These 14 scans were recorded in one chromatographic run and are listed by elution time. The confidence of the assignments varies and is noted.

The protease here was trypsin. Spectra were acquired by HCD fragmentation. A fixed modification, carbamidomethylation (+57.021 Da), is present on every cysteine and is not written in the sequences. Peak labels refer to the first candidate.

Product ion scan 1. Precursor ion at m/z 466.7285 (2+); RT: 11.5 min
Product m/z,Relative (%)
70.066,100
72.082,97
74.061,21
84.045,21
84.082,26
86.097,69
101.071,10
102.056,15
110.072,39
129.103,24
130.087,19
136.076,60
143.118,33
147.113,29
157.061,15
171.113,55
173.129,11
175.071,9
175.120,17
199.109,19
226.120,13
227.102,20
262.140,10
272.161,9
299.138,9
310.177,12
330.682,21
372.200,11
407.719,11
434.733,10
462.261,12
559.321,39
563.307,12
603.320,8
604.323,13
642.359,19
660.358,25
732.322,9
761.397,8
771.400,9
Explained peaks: y1+ +R (175.120); y4+ +SSL (462.261); y5+ +P (559.321); b2+ +PE (227.102); y6-CH4SO+ (642.359); y7-CH4SO+ (771.400); a2+ (199.109); p-CH4SO++ (434.733); P immonium (70.066); E-H2O immonium (84.045); L/I immonium (86.097); E immonium (102.056)
Best candidate: PEM(ox)PSSLR
Assignment confidence: 65%

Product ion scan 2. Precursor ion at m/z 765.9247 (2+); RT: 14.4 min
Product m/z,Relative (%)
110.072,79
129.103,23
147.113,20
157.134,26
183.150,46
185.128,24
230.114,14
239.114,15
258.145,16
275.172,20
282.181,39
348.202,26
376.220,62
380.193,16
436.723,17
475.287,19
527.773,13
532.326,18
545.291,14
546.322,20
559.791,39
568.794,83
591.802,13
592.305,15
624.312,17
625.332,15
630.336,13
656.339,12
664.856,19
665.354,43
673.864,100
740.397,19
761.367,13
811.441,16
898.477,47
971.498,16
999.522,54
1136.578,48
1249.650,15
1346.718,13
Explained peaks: y1+ +K (147.113); y2+ +Q (275.172); y3+ +T (376.220); y4+ +V (475.287); y5+ +A (546.322); y8+ +AGH (811.441); y9+ +S (898.477); y10+ +T (999.522); y11+ +H (1136.578); y11++ (568.794); y12++ +I (625.332); y13+ +P (1346.718); y13++ (673.864); b2+ +AL (185.128); b3+ +P (282.181); b5+ +IH (532.326); y1-H2O+ (129.103); y2-NH3+ (258.145); y11-H2O++ (559.791); y13-H2O++ (664.856); y13-NH3++ (665.354); a2+ (157.134); int(TQ) (230.114); int(HT) (239.114); int(PIH) (348.202); H immonium (110.072)
Best candidate: ALPIHTSAGHAVTQK
Assignment confidence: 99%
Precursor error: +2.2 ppm
Bonds covered: 11 of 14
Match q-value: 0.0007
Residues the ladder does not order: A1-L2, A8-H10

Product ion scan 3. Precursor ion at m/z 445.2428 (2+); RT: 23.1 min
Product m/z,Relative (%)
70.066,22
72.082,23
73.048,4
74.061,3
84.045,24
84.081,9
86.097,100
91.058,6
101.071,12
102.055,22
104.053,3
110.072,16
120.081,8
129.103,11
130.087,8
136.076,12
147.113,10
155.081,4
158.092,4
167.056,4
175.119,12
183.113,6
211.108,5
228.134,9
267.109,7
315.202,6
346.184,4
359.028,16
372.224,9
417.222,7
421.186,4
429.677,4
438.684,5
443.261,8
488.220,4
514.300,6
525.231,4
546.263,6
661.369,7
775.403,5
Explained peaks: no assignments
Best candidate: no peptide assigned

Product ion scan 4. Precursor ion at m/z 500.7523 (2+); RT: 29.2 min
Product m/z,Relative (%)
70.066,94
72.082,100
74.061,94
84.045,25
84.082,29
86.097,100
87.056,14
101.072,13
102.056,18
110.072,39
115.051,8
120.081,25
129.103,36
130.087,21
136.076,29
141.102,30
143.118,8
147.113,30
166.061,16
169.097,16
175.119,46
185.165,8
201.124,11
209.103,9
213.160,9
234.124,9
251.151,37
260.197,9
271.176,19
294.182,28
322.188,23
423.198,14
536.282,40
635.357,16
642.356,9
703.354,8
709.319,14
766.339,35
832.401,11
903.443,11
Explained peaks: y1+ +K (147.113); y2+ +L (260.197); y6+ (703.354); y7+ +E (832.401); y8+ +A (903.443); b2+ +PA (169.097); y1-H2O+ (129.103); y1-NH3+ (130.087); a2+ (141.102); P immonium (70.066); E-H2O immonium (84.045); K-NH3 immonium (84.082); L/I immonium (86.097); Q immonium (101.072); E immonium (102.056)
Best candidate: PAEAQDELK
Assignment confidence: 85%
Precursor error: +2.8 ppm
Bonds covered: 5 of 8
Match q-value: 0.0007
Cleavage: one end was not made by the enzyme
Residues the ladder does not order: A4-E7

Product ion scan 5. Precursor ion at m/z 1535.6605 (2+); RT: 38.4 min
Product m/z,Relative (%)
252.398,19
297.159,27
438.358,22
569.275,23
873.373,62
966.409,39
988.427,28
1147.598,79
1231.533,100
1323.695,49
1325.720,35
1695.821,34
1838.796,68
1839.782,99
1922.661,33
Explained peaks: y9+ (966.409); y18+ (1838.796); b6+ (569.275); b13+ (1231.533)
Best candidate: APAQNSYGGAAQDPPAQSGYGDPAQDTQSGY as its M+1 isotope
Assignment confidence: 55%

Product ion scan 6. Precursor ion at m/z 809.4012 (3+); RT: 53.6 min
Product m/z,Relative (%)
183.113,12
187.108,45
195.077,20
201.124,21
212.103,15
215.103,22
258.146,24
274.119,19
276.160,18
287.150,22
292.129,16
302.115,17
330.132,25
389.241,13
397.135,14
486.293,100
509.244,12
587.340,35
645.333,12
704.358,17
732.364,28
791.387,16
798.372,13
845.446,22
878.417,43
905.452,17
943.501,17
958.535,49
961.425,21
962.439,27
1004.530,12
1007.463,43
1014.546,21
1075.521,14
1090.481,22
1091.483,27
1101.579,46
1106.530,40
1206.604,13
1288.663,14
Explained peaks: y6+ (704.358); y7+ +S (791.387); y8+ +S (878.417); y9+ +E (1007.463); y10+ +V (1106.530); b4+ (509.244); a2+ (287.150)
Best candidate: QWPPPPPQYQVVESSGEIETR as its M+2 isotope
Assignment confidence: 85%
Bonds covered: 6 of 20
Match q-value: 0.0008
Residues the ladder does not order: Q1-P4, P5-V11, G16-R21

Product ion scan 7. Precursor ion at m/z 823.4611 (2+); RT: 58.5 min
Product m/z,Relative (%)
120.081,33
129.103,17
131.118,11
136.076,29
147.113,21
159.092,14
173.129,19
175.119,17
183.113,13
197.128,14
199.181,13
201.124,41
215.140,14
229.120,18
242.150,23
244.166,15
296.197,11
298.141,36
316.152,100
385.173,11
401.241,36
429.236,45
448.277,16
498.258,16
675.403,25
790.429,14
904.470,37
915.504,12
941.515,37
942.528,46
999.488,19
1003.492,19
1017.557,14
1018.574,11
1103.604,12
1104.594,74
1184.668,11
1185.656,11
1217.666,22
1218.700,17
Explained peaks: y1+ +K (147.113); y4+ +TSI (448.277); y6+ +NL (675.403); y7+ +N(deam) (790.429); y8+ +N (904.470); y9+ +I (1017.557); y10+ +S (1104.594); y11+ +I (1217.666); b2+ +IS (201.124); b3+ +D (316.152); b4+ +L (429.236); y1-H2O+ (129.103); b2-H2O+ (183.113); b3-H2O+ (298.141); a2+ (173.129); a4+ (401.241); int(LT-H2O) (197.128); int(LT) (215.140); int(DL) (229.120)
Best candidate: ISDLISINN(deam)NLTSIK
Assignment confidence: 85%
Precursor error: +8.6 ppm
Bonds covered: 10 of 14
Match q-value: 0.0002
Residues the ladder does not order: I1-S2, N10-L11, T12-I14

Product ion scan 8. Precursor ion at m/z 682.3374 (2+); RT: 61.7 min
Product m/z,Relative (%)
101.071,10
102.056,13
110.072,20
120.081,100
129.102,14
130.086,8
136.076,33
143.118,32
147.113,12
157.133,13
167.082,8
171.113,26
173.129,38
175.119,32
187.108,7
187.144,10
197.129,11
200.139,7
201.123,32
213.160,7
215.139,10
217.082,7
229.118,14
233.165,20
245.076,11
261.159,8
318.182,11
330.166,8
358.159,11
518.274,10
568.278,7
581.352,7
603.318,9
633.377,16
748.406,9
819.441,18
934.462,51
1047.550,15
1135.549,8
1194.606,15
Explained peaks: y1+ +R (175.119); y5+ (581.352); y9+ (1135.549); y9++ (568.278); b2+ +VE (229.118); a2+ (201.123); E immonium (102.056); H immonium (110.072); F immonium (120.081); Y immonium (136.076)
Best candidate: VEFDYEHGLVR
Assignment confidence: 35%

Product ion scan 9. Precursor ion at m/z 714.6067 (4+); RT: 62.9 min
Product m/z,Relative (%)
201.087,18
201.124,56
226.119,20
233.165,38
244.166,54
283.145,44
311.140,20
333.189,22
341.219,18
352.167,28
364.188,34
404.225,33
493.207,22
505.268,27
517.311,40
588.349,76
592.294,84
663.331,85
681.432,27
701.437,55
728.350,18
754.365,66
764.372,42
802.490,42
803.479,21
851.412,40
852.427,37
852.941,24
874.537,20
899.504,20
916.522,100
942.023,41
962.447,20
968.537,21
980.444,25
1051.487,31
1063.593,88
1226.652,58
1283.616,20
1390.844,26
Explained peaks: y2+ +PK (244.166); y5+ +SSS (505.268); y6+ +S (592.294); y7+ +A (663.331); y8+ +T (764.372); y9+ +S (851.412); y10+ +E (980.444); y11+ +A (1051.487); b3+ +FGF (352.167); b12++ (754.365); b14++ +PV (852.427); y10-H2O+ (962.447)
Best candidate: FGFFNWNNVRPQPVVAESTASSSSPK as its M+2 isotope
Assignment confidence: 90%
Bonds covered: 11 of 25
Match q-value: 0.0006
Residues the ladder does not order: F1-F3, F4-Q12, P13-V14, P25-K26

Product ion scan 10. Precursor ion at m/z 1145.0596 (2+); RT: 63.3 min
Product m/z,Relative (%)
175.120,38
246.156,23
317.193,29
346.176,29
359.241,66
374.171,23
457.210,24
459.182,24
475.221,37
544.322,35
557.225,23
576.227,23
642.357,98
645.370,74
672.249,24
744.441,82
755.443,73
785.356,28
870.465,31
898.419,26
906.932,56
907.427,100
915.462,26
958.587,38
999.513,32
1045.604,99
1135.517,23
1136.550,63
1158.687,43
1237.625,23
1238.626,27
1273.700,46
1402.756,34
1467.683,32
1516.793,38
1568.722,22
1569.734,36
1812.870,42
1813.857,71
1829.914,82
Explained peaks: y1+ +R (175.120); y2+ +A (246.156); y3+ +A (317.193); y5+ +NI (544.322); y6+ +T (645.370); y7+ +V (744.441); y10+ +STI (1045.604); y11+ +I (1158.687); y12+ +D (1273.700); y13+ +E (1402.756); y14+ +N (1516.793); y17+ +PSE (1829.914); y17++ (915.462); b5+ (459.182); int(PSENE) (557.225); int(PSENED) (672.249)
Best candidate: ADGQSPSENEDISTIVTNIAAR as its M+1 isotope
Assignment confidence: 99%
Bonds covered: 12 of 21
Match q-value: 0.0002
Residues the ladder does not order: A1-S5, P6-E8, S13-I15, N18-I19

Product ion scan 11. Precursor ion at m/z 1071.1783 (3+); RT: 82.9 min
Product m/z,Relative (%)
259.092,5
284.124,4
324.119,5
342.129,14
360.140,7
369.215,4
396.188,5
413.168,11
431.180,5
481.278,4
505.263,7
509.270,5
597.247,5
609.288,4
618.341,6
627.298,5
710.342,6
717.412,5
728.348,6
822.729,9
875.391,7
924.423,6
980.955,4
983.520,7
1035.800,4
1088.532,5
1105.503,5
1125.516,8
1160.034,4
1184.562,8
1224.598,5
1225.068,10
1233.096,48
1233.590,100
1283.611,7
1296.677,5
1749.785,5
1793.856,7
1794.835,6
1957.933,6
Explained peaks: y5+ (505.263); y6+ +L (618.341); y7+ +V (717.412); y9+ +HE (983.520); y16+ (1793.856); y21++ (1184.562); y22++ +P (1233.096); y23++ +T (1283.611); b2+ +EE (259.092); b3+ +T (360.140); b4+ +A (431.180); b3-H2O+ (342.129); b4-H2O+ (413.168); b6-H2O+ (627.298); b7-H2O+ (728.348); int(PPSN) (396.188); int(PPSNI) (509.270); y22++ M+1 (1233.590)
Best candidate: EETALTTPPSNIYGNFDETFHEVLSEAAK as its M+1 isotope
Assignment confidence: 90%
Bonds covered: 11 of 28
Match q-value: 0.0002
Residues the ladder does not order: L5-T6, P9-Y13, G14-F20, H21-E22, S25-K29

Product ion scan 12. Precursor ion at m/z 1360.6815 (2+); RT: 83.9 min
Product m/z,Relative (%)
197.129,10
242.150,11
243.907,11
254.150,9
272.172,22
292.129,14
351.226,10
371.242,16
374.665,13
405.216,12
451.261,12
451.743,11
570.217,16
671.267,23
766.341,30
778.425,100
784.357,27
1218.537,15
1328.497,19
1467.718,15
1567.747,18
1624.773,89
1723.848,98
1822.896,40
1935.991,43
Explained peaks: y2+ +PR (272.172); y3+ +V (371.242); y6+ +PFY (778.425); y13+ (1567.747); y14+ +G (1624.773); y15+ +V (1723.848); y16+ +V (1822.896); y17+ +L (1935.991); b3+ +AGY (292.129); b5+ +YD (570.217); b6+ +T (671.267); b7+ +I (784.357); b7-H2O+ (766.341); int(VP) (197.129)
Best candidate: AGYYDTILVVGTENMSQVPFYVPR as its M+1 isotope
Assignment confidence: 90%
Bonds covered: 11 of 23
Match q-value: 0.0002
Residues the ladder does not order: A1-Y3, Y4-D5, T12-V18, P19-Y21, P23-R24

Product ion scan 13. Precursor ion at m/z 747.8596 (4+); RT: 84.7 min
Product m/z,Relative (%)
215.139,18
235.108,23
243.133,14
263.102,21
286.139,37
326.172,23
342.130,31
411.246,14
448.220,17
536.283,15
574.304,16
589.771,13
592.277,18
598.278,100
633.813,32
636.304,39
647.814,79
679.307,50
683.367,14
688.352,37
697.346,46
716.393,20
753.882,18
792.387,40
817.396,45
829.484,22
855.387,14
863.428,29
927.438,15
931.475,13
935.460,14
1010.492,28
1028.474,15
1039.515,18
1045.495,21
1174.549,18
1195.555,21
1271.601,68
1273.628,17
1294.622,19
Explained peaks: y3+ +VHR (411.246); y4+ +Y (574.304); y5+ +N (688.352); y6+ +E (817.396); y9+ +EDI (1174.549); y10+ +P (1271.601); y10++ (636.304); b3+ +GLD (286.139); y8-NH3+ (1028.474); int(PED) (342.130)
Best candidate: GLDFQGIEHVINFDMPEDIENYVHR as its M+1 isotope
Assignment confidence: 90%
Bonds covered: 7 of 24
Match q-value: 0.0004
Residues the ladder does not order: G1-D3, F4-M15, E17-I19, V23-R25

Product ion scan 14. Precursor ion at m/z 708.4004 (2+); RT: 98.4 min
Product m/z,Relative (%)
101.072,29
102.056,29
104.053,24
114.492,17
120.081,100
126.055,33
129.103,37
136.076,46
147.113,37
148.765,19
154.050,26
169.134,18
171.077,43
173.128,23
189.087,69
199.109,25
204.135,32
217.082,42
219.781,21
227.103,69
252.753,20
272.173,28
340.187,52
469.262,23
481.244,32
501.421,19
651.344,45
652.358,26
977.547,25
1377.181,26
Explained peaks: y1+ +K (147.113); y2+ +G (204.135); y4+ +YN (481.244); y6+ +GI (651.344); y10+ (977.547); b2+ +PE (227.103); b3+ +L (340.187); b7+ (652.358); y1-H2O+ (129.103); a2+ (199.109); E immonium (102.056); Y immonium (136.076)
Best candidate: PELVGGVIGIYNGK
Assignment confidence: 99%
Precursor error: +3.0 ppm
Bonds covered: 8 of 13
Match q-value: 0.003
Cleavage: one end was not made by the enzyme
Residues the ladder does not order: P1-E2, G5-V7, G9-I10, Y11-N12